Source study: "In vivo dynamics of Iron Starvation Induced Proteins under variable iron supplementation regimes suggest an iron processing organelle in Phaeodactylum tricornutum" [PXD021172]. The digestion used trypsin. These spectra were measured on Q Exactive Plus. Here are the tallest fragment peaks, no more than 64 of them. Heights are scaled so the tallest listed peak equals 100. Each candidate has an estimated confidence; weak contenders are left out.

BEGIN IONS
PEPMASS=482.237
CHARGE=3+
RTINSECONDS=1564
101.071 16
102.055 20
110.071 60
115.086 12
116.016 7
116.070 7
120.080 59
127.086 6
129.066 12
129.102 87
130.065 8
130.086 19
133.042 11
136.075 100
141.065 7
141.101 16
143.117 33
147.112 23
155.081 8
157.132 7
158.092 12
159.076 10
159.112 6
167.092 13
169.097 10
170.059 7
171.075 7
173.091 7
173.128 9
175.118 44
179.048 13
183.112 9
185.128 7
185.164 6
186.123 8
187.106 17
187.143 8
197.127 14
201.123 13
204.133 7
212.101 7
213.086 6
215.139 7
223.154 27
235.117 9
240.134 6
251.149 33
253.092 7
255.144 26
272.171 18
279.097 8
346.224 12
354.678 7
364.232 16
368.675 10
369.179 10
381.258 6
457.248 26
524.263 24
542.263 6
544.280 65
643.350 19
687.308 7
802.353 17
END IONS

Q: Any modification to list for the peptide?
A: Yes. To report: carbamidomethylation on C4.

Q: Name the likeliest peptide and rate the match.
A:
1) HIIC[Carbamidomethyl]YDVSGQPR	99%

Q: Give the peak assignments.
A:
* 175.118 = y1
* 272.171 = y2
* 457.248 = y4
* 544.280 = y5
* 643.350 = y6
* 251.149 = b2
* 364.232 = b3
* 524.263 = b4
* 802.353 = b6
* 158.092 = y1-NH3
* 255.144 = y2-NH3
* 346.224 = b3-H2O
* 223.154 = a2
* 159.112 = int VS-CO
* 169.097 = int VS-H2O
* 187.106 = int VS
* 279.097 = int YD
* 101.071 = imm Q
* 110.071 = imm H
* 133.042 = imm C(cam)
* 136.075 = imm Y

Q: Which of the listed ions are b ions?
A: b2, b3, b4 and b6.

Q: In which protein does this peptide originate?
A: Uncharacterized protein (PHATRDRAFT_24439, B7FNW4), residues 188 to 199.